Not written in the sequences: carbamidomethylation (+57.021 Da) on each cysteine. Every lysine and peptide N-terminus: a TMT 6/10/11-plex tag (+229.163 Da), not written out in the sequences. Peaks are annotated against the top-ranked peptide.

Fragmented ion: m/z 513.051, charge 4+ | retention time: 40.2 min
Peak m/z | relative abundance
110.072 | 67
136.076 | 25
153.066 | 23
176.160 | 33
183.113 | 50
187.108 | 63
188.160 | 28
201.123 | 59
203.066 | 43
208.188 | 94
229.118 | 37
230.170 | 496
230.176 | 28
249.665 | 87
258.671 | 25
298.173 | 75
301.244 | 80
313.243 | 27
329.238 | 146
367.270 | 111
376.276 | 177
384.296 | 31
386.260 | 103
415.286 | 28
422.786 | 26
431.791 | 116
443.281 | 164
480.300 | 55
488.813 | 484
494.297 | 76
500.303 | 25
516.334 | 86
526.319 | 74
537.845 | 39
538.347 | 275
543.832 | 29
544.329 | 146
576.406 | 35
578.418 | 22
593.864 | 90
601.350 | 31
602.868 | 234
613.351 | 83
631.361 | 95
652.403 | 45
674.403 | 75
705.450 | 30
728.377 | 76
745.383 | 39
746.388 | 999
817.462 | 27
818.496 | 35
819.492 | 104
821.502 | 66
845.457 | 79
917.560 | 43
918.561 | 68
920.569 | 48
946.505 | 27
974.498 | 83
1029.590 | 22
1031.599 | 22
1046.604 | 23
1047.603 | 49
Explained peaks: {"376.276": "y1", "367.270": "y2++", "431.791": "y3++", "488.813": "y4++", "538.347": "y5++", "602.868": "y6++", "652.403": "y7++", "329.238": "b1", "386.260": "b2", "443.281": "b3", "544.329": "b4", "631.361": "b5", "746.388": "b6", "845.457": "b7", "974.498": "b8", "422.786": "y3-H2O++", "480.300": "y4-NH3++", "593.864": "y6-H2O++", "526.319": "b4-H2O", "613.351": "b5-H2O", "728.377": "b6-H2O", "301.244": "a1", "415.286": "a3", "516.334": "a4", "817.462": "a7", "946.505": "a8", "201.123": "internal VE-CO", "203.066": "internal SD", "229.118": "internal VE", "601.350": "internal NEK", "230.170": "whole tag"}
Candidates: {"VGGTSDVEVNEKK": 0.99}
Modified residues: only the fixed ones; Calculated monoisotopic mass: 2048.1722 Da; Neutral mass: 2048.175 Da

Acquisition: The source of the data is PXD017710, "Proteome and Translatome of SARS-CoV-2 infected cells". Source organism: Homo sapiens. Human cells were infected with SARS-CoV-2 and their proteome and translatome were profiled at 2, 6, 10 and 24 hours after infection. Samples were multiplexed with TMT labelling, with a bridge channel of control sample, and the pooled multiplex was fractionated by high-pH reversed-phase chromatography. Sample conditions: run type: fraction series; material: cells; fraction: 3. Peptides were generated by digestion with trypsin. The instrument in this experiment was Q Exactive HF; ions were fragmented by HCD.